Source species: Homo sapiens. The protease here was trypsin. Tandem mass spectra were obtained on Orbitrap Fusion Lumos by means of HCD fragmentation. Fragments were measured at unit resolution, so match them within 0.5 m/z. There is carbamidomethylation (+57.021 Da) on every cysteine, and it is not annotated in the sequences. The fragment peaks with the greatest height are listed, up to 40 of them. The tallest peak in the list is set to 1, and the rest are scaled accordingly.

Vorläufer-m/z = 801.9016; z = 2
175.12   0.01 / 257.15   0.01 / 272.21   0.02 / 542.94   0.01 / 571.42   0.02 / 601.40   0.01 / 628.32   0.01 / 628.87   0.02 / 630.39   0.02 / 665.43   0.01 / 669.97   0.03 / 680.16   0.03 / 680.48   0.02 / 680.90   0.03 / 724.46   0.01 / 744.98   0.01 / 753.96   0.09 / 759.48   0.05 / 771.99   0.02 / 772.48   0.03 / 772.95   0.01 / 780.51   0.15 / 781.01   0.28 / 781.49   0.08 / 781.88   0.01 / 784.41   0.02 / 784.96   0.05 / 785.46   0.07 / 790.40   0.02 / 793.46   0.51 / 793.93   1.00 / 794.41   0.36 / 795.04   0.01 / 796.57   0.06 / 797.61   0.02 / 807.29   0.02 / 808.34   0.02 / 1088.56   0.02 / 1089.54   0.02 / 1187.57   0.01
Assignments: 272.21 y2+ +PR | 796.57 y7+ | 807.29 b6+ | 797.61 y7+ iso1
First choice: (+43.01)-GREEYEGPNKKPR
Confidence in the match: very weak